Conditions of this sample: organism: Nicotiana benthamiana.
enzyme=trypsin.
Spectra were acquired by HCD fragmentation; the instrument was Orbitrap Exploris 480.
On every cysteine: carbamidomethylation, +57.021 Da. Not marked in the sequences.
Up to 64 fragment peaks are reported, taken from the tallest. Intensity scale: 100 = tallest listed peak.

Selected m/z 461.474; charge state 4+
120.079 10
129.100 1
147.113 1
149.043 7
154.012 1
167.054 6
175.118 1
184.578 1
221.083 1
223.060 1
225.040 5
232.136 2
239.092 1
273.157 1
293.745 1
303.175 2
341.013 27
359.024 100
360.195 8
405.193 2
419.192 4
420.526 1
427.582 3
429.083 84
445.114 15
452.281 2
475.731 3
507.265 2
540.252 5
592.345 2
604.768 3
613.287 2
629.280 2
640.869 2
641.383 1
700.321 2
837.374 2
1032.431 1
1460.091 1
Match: DRQ(+0.98)LDAHLEEQFGAGR 85%
Modifications: deamidation on Q3
Elemental formula: C77H119N25O28
Calculated monoisotopic mass: 1841.8656 Da
Share of listed intensity explained: 14%
Cleavages seen: 11 of 15
Residues whose order the peaks leave open: D1-D5
Ion assignments: 175.118 y1, 232.136 y2, 303.175 y3, 360.195 y4, 507.265 y5, 629.280 b5, 700.321 b6, 837.374 b7, 419.192 b7++, 475.731 b8++, 540.252 b9++, 604.768 b10++, 120.079 immonium F